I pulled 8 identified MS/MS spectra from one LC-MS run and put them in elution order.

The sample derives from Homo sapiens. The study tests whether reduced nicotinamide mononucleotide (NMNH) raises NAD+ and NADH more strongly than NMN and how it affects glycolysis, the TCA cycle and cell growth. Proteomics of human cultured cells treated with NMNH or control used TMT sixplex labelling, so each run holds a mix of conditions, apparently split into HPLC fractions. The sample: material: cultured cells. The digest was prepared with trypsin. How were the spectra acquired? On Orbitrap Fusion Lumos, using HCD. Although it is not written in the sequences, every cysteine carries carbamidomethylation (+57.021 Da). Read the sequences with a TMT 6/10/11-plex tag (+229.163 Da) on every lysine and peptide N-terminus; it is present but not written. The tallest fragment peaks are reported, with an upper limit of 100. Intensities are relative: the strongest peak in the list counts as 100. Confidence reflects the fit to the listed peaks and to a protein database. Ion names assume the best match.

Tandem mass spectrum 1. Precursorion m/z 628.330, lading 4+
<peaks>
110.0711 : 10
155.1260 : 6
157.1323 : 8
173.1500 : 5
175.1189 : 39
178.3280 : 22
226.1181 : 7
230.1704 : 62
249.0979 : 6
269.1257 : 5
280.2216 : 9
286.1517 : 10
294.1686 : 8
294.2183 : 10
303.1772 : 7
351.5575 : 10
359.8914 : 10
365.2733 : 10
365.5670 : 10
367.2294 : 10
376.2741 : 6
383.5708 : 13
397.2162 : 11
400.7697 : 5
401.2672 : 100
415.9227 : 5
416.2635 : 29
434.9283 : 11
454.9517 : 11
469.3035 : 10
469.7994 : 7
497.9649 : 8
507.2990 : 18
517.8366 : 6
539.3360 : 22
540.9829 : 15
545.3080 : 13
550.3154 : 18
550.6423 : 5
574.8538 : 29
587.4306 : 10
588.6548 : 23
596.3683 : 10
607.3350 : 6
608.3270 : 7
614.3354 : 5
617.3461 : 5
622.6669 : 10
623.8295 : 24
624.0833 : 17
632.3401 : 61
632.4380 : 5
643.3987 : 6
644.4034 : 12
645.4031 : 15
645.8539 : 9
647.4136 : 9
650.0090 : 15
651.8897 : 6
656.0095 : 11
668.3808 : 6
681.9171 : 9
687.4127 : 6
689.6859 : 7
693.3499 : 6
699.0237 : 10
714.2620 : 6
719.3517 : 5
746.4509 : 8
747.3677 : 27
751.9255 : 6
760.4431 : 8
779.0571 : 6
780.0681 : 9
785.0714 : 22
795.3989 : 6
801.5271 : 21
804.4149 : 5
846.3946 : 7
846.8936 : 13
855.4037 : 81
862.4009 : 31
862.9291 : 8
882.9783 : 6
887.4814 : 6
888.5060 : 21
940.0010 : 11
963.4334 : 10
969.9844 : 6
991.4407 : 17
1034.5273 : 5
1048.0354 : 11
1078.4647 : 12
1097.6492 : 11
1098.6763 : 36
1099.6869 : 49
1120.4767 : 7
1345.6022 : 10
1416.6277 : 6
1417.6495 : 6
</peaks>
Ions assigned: y1 175.1189, y2 303.1772, y3 416.2635, y4 545.3080, y5 632.3401, y6 747.3677, y7 862.4009, y8 991.4407, y9 1120.4767, y12 1345.6022, y13 1416.6277, y15++ 855.4037, b1 587.4306, b1++ 294.2183, b3 801.5271, b3++ 401.2672, b4++ 469.7994, b5+++ 365.5670, b10++ 760.4431, b10+++ 507.2990, b11+++ 550.3154, b12+++ 588.6548, b13++ 940.0010, b14+++ 656.0095, b15++ 1048.0354, b15+++ 699.0237, y2-NH3 286.1517, y5-H2O 614.3354, y15-H2O++ 846.3946, y15-NH3++ 846.8936, b5-NH3++ 539.3360, b6-NH3++ 574.8538, b8-NH3++ 651.8897, b9-NH3++ 687.4127, b10-NH3++ 751.9255, parent-H2O++++ 623.8295, parent-NH3++++ 624.0833, int. APG 226.1181, int. HR 294.1686, imm(H) 110.0711, intact tag 230.1704
Potential peptides:
1) KVDHRAPGAEEDDSELQR, probability 99%
Theoretical neutral mass: 2509.2927 Da
Intensity explained: 58%
Backbone bonds with an ion: 14 of 17
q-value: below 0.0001
Order taken from the database: V2-D3, P7-A9

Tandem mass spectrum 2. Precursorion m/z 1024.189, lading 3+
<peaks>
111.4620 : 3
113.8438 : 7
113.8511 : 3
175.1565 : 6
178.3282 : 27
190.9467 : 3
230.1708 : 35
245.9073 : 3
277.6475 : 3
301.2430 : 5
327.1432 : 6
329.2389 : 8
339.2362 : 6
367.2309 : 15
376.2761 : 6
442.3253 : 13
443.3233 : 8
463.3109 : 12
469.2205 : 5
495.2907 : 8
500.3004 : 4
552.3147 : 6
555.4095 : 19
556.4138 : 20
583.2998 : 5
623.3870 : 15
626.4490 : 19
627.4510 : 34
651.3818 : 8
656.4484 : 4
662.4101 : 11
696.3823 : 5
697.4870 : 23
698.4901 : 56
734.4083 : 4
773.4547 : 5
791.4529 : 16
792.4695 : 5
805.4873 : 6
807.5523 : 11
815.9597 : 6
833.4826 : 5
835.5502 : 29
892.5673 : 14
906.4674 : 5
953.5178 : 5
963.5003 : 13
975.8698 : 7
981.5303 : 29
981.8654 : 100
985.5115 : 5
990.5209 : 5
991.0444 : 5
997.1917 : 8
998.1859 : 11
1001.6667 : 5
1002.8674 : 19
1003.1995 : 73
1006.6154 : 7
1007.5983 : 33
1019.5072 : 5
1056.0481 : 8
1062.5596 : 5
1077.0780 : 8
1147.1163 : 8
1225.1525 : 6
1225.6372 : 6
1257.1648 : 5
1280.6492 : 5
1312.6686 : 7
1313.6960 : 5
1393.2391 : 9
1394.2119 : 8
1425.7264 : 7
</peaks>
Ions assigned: y1 376.2761, y2 463.3109, y4 662.4101, y5 791.4529, y6 906.4674, y7 963.5003, y8 1062.5596, y9 1225.6372, y10 1312.6686, y14++ 985.5115, b1 367.2309, b2 495.2907, b3 552.3147, b4 651.3818, b6-CH4SO 833.4826, a1 339.2362, a4 623.3870, parent-CH4SO+++ 1002.8674, intact tag 230.1708
Potential peptides:
1) HQGVM(ox)VGM(ox)GQKDSYVGDEAQSK, probability 90%
Theoretical neutral mass: 3069.5468 Da
Intensity explained: 22%
Backbone bonds with an ion: 14 of 21
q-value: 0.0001
Order taken from the database: M5-M8, G9-D12, A19-Q20

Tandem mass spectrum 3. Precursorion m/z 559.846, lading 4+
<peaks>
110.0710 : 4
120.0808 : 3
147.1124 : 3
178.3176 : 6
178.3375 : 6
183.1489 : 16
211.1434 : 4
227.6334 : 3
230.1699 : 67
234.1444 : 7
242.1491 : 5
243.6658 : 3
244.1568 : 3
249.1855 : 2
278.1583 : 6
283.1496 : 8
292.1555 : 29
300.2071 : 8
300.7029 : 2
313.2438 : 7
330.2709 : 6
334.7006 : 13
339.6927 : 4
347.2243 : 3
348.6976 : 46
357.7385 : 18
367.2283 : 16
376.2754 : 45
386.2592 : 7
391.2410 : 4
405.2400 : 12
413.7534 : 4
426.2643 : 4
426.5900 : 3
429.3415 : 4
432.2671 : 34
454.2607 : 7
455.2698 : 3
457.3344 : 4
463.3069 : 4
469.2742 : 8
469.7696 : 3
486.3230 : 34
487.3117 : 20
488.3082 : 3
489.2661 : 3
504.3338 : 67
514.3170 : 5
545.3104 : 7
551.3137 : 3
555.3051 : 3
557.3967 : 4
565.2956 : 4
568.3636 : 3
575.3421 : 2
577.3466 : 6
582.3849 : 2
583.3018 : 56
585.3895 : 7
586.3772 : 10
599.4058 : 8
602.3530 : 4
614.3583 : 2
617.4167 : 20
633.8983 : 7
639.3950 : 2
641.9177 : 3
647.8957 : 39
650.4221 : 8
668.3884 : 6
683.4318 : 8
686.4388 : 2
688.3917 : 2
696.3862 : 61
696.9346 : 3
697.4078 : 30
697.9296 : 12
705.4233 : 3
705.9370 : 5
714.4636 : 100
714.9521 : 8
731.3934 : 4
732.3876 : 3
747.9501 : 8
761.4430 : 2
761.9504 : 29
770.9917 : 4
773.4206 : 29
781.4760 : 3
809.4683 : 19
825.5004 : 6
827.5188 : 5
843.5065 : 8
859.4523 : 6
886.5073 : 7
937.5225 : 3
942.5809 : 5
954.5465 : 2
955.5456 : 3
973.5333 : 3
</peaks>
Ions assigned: y1 376.2754, y2 504.3338, y3 617.4167, y4 714.4636, y4++ 357.7385, y5 843.5065, y6 942.5809, y7++ 650.4221, y9++ 770.9917, b1 367.2283, b2 454.2607, b2++ 227.6334, b3 583.3018, b3++ 292.1555, b4 696.3862, b4++ 348.6976, b5 809.4683, b5++ 405.2400, b6 937.5225, b7++ 647.8957, b7+++ 432.2671, b9++ 761.9504, y2-H2O 486.3230, y2-NH3 487.3117, y2-NH3++ 244.1568, y3-H2O 599.4058, y5-H2O 825.5004, y8-NH3++ 705.9370, b3-H2O 565.2956, b3-H2O++ 283.1496, b4-H2O++ 339.6927, a2 426.2643, a3 555.3051, a4 668.3884, a5 781.4760, int. PL-CO 183.1489, int. PL 211.1434, int. LQ 242.1491, int. KV 457.3344, int. KVE-H2O 568.3636, int. QKV 585.3895, int. KVE 586.3772, int. KVEP 683.4318, imm(H) 110.0710, intact tag 230.1699
Potential peptides:
1) HSELLQKVEPLQK, probability 99%
Theoretical neutral mass: 2235.3559 Da
Intensity explained: 74%
Backbone bonds with an ion: 12 of 12
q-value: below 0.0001
Order taken from the database: none

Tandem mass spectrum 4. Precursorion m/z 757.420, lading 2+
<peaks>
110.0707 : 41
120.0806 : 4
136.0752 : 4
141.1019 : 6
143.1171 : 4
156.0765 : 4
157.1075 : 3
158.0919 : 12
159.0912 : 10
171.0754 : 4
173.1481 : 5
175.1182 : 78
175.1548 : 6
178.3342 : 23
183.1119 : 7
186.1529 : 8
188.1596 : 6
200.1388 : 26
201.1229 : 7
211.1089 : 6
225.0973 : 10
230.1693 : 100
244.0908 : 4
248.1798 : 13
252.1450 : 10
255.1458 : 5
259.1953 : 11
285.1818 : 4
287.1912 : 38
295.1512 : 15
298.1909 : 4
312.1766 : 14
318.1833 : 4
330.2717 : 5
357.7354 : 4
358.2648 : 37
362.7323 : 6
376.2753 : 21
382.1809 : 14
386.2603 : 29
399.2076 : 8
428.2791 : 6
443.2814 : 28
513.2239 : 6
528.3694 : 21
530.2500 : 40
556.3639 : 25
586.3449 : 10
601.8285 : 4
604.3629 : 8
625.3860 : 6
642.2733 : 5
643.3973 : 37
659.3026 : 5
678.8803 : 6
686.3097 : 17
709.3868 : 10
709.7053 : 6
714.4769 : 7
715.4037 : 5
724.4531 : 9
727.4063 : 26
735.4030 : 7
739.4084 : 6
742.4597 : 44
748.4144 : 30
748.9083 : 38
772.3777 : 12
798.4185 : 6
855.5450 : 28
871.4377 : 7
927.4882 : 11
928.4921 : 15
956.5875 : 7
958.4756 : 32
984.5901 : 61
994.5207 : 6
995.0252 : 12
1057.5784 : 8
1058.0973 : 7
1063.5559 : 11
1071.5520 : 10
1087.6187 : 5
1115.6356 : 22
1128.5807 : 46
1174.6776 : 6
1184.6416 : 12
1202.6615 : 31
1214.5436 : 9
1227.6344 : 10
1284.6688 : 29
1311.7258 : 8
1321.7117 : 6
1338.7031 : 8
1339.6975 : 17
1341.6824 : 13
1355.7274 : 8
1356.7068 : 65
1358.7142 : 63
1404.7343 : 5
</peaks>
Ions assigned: y1 175.1182, y2 312.1766, y3 399.2076, y4 530.2500, y5 659.3026, y6 772.3777, y7 871.4377, y8 958.4756, y9 1071.5520, y10 1128.5807, y11 1227.6344, b1 287.1912, b2 386.2603, b3 443.2814, b4 556.3639, b5 643.3973, b6 742.4597, b7 855.5450, b8 984.5901, b9 1115.6356, b10 1202.6615, b11 1339.6975, y1-H2O 157.1075, y1-NH3 158.0919, y2-NH3 295.1512, y3-NH3 382.1809, y4-NH3 513.2239, y5-NH3 642.2733, b5-H2O 625.3860, b6-H2O 724.4531, b10-H2O 1184.6416, b11-H2O 1321.7117, a1 259.1953, a2 358.2648, a4 528.3694, a11 1311.7258, parent-H2O++ 748.4144, parent-NH3++ 748.9083, int. IS-H2O 183.1119, int. IS 201.1229, int. SH 225.0973, imm(H) 110.0707, intact tag 230.1693
Potential peptides:
1) GVGISVLEMSHR, probability 99%
Theoretical neutral mass: 1512.8285 Da
Intensity explained: 63%
Backbone bonds with an ion: 11 of 11
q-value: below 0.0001
Order taken from the database: none
Probable second peptide in the scan: QLDPDLVEAQR, charge 2, m/z 756.91; its peaks: y6 715.4037, b5 798.4185, y8 927.4882, b10 1338.7031

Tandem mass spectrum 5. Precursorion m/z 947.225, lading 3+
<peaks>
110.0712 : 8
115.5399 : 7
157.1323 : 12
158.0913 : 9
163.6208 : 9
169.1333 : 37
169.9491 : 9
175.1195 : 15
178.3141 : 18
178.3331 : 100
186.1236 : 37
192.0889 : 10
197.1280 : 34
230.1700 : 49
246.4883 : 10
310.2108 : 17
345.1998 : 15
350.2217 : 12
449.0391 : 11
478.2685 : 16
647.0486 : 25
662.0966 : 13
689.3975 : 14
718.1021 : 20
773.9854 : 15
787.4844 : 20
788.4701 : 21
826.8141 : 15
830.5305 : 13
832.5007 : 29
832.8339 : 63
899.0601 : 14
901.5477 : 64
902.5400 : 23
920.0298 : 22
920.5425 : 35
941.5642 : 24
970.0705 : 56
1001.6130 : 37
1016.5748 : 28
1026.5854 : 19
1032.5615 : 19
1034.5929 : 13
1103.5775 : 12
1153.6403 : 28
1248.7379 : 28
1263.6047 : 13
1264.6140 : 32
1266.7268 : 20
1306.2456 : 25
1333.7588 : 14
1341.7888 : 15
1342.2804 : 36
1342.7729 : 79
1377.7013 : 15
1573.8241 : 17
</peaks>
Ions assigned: y1 175.1195, y7 689.3975, y8 788.4701, y9 901.5477, y10 1016.5748, y11 1153.6403, y12 1266.7268, y15++ 920.0298, y19+++ 832.5007, b1 345.1998, b5 1001.6130, b8++ 787.4844, b11++ 970.0705, y1-NH3 158.0913, parent-NH3+++ 941.5642, imm(H) 110.0712, intact tag 230.1700, y19+++ iso1 832.8339
Potential peptides:
1) DAKLDKSQIHDIVLVGGSTR, probability 90%
Theoretical neutral mass: 2838.6536 Da
Intensity explained: 38%
Backbone bonds with an ion: 9 of 19
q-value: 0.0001
Order taken from the database: A2-D5, K6-Q8, L14-T19

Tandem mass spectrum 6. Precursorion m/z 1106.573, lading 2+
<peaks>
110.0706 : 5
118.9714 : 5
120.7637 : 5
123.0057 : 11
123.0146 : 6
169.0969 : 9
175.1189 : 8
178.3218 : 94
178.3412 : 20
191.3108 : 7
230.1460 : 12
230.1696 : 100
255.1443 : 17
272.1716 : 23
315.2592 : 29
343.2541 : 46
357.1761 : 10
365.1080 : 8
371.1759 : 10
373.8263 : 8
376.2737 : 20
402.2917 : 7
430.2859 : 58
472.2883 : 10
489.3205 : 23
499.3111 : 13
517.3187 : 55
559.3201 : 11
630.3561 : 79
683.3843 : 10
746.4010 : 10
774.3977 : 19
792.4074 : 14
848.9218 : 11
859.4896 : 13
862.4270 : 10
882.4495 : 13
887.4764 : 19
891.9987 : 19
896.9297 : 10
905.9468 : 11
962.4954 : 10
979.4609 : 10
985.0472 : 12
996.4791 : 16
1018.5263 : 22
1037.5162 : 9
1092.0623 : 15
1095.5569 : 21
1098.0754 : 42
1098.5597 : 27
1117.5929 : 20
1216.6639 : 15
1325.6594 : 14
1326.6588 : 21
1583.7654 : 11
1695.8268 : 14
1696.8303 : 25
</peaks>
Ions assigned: y1 175.1189, y2 272.1716, y4 472.2883, y5 559.3201, y6 630.3561, y8 882.4495, y9 996.4791, y10 1095.5569, y12 1325.6594, y15 1695.8268, b1 343.2541, b2 430.2859, b3 517.3187, b5 774.3977, b7 1018.5263, b8 1117.5929, b9 1216.6639, y2-NH3 255.1443, y9-NH3 979.4609, b3-H2O 499.3111, b14-NH3++ 862.4270, a1 315.2592, a2 402.2917, a3 489.3205, a5 746.4010, int. PCI 371.1759, imm(H) 110.0706, intact tag 230.1696, y12 iso1 1326.6588, y15 iso1 1696.8303
Potential peptides:
1) LSSPCIMVVNHDASSIPR, probability 99%
Theoretical neutral mass: 2211.1343 Da
Intensity explained: 62%
Backbone bonds with an ion: 14 of 17
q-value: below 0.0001
Order taken from the database: P4-C5, H11-D12, S15-I16

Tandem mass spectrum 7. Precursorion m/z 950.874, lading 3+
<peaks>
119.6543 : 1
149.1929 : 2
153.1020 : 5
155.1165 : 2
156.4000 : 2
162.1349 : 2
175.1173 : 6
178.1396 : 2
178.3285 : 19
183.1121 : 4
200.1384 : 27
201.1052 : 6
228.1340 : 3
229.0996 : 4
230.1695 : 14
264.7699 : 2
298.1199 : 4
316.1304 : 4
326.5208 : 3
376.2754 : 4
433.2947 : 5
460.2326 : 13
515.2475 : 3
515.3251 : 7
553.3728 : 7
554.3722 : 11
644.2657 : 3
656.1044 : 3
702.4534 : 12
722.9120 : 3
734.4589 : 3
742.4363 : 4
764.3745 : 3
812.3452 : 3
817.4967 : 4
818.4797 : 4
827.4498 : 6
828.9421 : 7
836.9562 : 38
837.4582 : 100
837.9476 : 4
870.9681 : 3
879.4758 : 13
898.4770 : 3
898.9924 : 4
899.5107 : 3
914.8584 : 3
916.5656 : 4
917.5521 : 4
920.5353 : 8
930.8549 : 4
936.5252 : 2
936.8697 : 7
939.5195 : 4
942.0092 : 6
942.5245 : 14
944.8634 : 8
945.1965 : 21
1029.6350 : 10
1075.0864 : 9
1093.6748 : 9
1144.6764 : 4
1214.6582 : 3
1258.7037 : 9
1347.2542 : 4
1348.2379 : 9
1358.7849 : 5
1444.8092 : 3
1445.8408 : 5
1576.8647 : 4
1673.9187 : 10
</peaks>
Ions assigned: y1 376.2754, y2 433.2947, y5 734.4589, y8 1093.6748, y12++ 827.4498, y16++ 1075.0864, b2 702.4534, b10++ 879.4758, b10-NH3++ 870.9681, parent-H2O+++ 944.8634, parent-NH3+++ 945.1965, intact tag 230.1695
Potential peptides:
1) KDIRPECREDFVLSITGK, probability 90%
Theoretical neutral mass: 2849.6042 Da
Intensity explained: 19%
Backbone bonds with an ion: 6 of 17
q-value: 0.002
Order taken from the database: K1-D2, I3-E6, C7-D10, F11-L13, S14-T16

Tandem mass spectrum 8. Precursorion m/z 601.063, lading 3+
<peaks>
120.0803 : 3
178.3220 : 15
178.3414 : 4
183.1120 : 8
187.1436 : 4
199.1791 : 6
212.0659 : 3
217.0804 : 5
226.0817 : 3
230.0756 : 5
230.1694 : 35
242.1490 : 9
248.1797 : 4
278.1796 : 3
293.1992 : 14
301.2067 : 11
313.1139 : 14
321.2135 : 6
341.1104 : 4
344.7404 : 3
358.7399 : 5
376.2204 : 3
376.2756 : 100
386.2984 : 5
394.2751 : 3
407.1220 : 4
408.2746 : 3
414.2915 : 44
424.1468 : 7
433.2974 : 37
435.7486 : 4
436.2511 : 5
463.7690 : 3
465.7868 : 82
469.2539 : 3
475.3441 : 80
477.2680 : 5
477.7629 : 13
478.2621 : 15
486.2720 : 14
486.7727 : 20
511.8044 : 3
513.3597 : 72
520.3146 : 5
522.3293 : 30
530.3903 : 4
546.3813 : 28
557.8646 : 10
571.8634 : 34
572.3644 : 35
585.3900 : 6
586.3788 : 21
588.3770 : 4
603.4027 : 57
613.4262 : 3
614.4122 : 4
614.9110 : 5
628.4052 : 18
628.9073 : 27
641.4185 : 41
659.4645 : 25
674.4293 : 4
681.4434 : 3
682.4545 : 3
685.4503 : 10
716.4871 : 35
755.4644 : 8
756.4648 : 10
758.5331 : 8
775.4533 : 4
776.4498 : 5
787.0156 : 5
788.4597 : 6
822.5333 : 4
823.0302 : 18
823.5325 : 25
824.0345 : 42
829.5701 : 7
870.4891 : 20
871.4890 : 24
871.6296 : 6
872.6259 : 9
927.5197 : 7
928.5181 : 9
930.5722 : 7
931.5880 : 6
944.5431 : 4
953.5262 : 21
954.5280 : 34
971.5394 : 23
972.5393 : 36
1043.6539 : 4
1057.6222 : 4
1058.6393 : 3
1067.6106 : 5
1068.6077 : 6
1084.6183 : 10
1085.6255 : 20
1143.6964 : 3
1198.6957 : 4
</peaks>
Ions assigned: y1 376.2756, y2 433.2974, y3 546.3813, y4 659.4645, y5 758.5331, b2++ 358.7399, b3++ 408.2746, b4 930.5722, b4++ 465.7868, b5 1043.6539, b5++ 522.3293, b6++ 571.8634, b7++ 628.4052, int. KVD 572.3644, intact tag 230.1694, b7++ iso1 628.9073
Potential peptides:
1) EKVDLVLLGK, probability 99%
Theoretical neutral mass: 1800.1693 Da
Intensity explained: 32%
Backbone bonds with an ion: 8 of 9
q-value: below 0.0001
Order taken from the database: E1-K2
Probable second peptide in the scan: ALVQNDTLLQVK, charge 3, m/z 600.70; its peaks: b2 414.2915, y2 475.3441, b3 513.3597, y3 603.4027, b4 641.4185, y4 716.4871, b5 755.4644, y5 829.5701, b6 870.4891, b7 971.5394, b8 1084.6183